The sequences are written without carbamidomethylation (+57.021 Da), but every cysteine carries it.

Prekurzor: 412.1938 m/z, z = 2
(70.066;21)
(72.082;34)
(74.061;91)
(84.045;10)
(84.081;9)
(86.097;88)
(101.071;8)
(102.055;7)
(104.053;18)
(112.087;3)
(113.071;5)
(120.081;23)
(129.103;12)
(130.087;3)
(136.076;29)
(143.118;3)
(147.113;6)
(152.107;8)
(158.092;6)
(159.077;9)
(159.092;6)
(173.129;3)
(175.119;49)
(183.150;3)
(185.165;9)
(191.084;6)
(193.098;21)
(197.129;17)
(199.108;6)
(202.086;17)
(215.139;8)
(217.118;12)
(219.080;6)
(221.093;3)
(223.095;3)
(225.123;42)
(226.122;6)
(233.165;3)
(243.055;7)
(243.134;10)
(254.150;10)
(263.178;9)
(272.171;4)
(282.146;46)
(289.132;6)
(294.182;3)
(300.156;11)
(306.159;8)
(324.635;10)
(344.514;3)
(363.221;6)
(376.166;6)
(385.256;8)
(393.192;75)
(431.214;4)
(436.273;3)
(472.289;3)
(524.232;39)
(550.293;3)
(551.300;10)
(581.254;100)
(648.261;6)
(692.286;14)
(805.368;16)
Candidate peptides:
1. ELGDDFK: medium
Neutral mass: 822.373 Da
Annotation:
(70.066;21) = none
(72.082;34) = none
(74.061;91) = none
(84.045;10) = immonium E-18
(84.081;9) = immonium K-17
(86.097;88) = immonium L/I
(101.071;8) = none
(102.055;7) = a1
(104.053;18) = none
(112.087;3) = none
(113.071;5) = none
(120.081;23) = immonium F
(129.103;12) = y1-18
(130.087;3) = y1-17
(136.076;29) = none
(143.118;3) = none
(147.113;6) = y1
(152.107;8) = none
(158.092;6) = none
(159.077;9) = none
(159.092;6) = none
(173.129;3) = none
(175.119;49) = none
(183.150;3) = none
(185.165;9) = none
(191.084;6) = none
(193.098;21) = none
(197.129;17) = none
(199.108;6) = none
(202.086;17) = none
(215.139;8) = a2
(217.118;12) = none
(219.080;6) = none
(221.093;3) = none
(223.095;3) = none
(225.123;42) = b2-18
(226.122;6) = none
(233.165;3) = none
(243.055;7) = none
(243.134;10) = b2
(254.150;10) = none
(263.178;9) = none
(272.171;4) = none
(282.146;46) = b3-18
(289.132;6) = none
(294.182;3) = y2
(300.156;11) = b3
(306.159;8) = none
(324.635;10) = none
(344.514;3) = none
(363.221;6) = none
(376.166;6) = none
(385.256;8) = none
(393.192;75) = none
(431.214;4) = none
(436.273;3) = none
(472.289;3) = none
(524.232;39) = y4
(550.293;3) = none
(551.300;10) = none
(581.254;100) = y5
(648.261;6) = none
(692.286;14) = none
(805.368;16) = none

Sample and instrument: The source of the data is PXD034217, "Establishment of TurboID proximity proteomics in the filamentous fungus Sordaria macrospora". Taxonomy: Sordaria macrospora. Conditions of this sample: material: mycelium; medium: Sordaria Westergaard's medium with 50 nM biotin and 40 mg/L arginine; time: 4 days growth; treatment: biotin boost 10 µM, 30 min; extract: biotin affinity purification (Strep-Tactin). The digestion used trypsin. Source instrument: Q Exactive HF. Fragment peaks have been charge-reduced to 1+ wherever their charge could be determined.